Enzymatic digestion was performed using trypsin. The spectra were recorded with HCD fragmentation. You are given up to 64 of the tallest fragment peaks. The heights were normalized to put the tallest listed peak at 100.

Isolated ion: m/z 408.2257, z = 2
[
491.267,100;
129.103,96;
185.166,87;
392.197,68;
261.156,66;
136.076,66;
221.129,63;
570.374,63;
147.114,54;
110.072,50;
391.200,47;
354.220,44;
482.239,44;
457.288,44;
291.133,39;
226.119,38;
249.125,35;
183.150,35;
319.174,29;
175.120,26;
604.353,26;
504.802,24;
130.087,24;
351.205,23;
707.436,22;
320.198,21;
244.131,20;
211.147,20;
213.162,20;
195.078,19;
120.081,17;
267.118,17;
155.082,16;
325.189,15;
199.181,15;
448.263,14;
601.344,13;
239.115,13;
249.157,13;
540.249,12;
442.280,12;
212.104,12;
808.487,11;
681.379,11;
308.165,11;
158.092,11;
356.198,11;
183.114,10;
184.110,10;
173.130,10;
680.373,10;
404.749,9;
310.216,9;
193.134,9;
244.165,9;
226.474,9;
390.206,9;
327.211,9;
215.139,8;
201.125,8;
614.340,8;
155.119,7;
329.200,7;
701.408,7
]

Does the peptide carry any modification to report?
No.

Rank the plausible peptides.
NPLVMNK
Match probability: 99%

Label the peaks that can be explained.
y1	147.114
y2	261.156
y3	392.197
y4	491.267
y5	604.353
y6	701.408
y6(2+)	351.205
b2	212.104
b3	325.189
y1-H2O	129.103
y1-NH3	130.087
y2-NH3	244.131
b2-NH3	195.078
b3-NH3	308.165
a2	184.110
int(PLV)	310.216